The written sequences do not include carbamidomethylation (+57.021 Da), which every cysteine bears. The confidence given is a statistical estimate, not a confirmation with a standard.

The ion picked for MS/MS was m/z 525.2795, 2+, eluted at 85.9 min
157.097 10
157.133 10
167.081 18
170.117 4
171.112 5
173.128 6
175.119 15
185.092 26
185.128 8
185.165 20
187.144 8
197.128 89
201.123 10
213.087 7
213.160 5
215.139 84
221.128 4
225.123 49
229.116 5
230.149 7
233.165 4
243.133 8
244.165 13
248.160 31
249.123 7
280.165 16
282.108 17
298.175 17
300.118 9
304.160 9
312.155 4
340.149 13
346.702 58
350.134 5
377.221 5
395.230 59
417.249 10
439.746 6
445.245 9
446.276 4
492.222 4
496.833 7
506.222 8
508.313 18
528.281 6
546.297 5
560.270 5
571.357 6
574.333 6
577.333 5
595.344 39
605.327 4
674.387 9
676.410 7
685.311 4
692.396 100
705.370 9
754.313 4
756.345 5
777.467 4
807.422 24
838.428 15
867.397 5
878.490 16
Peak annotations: y2 at 248.160; y3 at 395.230; y4 at 508.313; y5 at 595.344; y5++ at 298.175; y6 at 692.396; y6++ at 346.702; y7 at 807.422; b2 at 243.133; y2-H2O at 230.149; y3-H2O at 377.221; y5-H2O at 577.333; y6-H2O at 674.387; b2-H2O at 225.123; b3-H2O at 340.149; a2 at 215.139; internal PS-CO at 157.097; internal PS-H2O at 167.081; internal SI-CO at 173.128; internal PS at 185.092; internal SI at 201.123; internal DP at 213.087; internal FT-CO at 221.128; internal LD at 229.116; internal FT at 249.123; internal DPS-H2O at 282.108; internal DPS at 300.118; internal PSIF at 445.245
Assignment: ELDPSIFTK
Match confidence: 99%
PTMs: none; Calculated mass: 1048.5441 Da; Error: +0.4 ppm; Share of listed intensity explained: 65%; Cleavages seen: 6 of 8; Source protein: Lipoyl synthase (lipA, Q5LRM3)

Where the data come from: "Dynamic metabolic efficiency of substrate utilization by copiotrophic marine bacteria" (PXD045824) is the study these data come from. The study's record names Alteromonas macleodii and Ruegeria pomeroyi DSS-3. Recorded for this sample: strain: DSS-3; material: cells; medium: acetate. Digestion: trypsin. The instrument used was Orbitrap Fusion.